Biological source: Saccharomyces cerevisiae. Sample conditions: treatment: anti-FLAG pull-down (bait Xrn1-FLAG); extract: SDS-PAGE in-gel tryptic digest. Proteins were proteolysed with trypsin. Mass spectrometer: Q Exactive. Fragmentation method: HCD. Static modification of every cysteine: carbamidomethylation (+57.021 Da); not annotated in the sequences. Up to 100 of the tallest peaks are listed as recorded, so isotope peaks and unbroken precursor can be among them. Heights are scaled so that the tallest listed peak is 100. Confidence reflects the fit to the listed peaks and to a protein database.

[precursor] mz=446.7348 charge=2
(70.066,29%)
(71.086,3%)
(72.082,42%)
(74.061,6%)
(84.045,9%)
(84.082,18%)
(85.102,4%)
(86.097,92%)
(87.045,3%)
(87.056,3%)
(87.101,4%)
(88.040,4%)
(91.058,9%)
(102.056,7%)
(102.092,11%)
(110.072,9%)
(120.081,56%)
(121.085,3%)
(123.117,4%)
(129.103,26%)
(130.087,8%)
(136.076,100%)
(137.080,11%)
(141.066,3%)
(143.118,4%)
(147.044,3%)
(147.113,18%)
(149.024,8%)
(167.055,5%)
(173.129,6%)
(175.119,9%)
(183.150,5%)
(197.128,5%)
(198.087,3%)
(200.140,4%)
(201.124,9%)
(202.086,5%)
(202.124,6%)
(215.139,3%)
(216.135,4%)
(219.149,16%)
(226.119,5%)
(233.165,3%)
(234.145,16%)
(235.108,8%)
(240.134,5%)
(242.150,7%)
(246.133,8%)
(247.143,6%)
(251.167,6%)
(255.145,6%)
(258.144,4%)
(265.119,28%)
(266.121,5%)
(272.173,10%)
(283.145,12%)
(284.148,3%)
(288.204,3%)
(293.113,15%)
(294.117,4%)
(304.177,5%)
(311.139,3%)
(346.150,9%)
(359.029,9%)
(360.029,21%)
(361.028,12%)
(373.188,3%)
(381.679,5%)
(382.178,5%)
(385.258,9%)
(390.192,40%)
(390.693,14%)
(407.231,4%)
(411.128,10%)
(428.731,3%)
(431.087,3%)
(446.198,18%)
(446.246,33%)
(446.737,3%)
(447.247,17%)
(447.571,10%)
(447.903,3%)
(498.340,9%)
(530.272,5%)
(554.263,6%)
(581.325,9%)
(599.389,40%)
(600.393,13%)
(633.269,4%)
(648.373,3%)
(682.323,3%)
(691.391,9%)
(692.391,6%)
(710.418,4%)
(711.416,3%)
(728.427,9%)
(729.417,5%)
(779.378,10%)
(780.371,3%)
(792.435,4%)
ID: IPQFMEK
How sure: probable, 85%
Molecular formula: C41H65N9O11S
Calculated monoisotopic mass: 891.4524 Da
Error: +2.9 ppm
Cleavages seen: 4 of 6
Peak labels: 70.066 = immonium P; 84.045 = immonium E-H2O; 84.082 = immonium K-NH3; 86.097 = immonium L/I; 87.101 = immonium L/I isotope; 102.056 = immonium E; 120.081 = immonium F; 121.085 = immonium F isotope; 129.103 = y(1)-H2O; 130.087 = y(1)-NH3; 147.113 = y(1); 183.150 = a(2); 258.144 = y(2)-H2O; 373.188 = int(PQF); 381.679 = y(6)-NH3²⁺; 390.192 = y(6)²⁺; 390.693 = y(6)²⁺ isotope; 446.737 = parent²⁺; 554.263 = y(4); 633.269 = int(PQFME); 682.323 = y(5); 779.378 = y(6)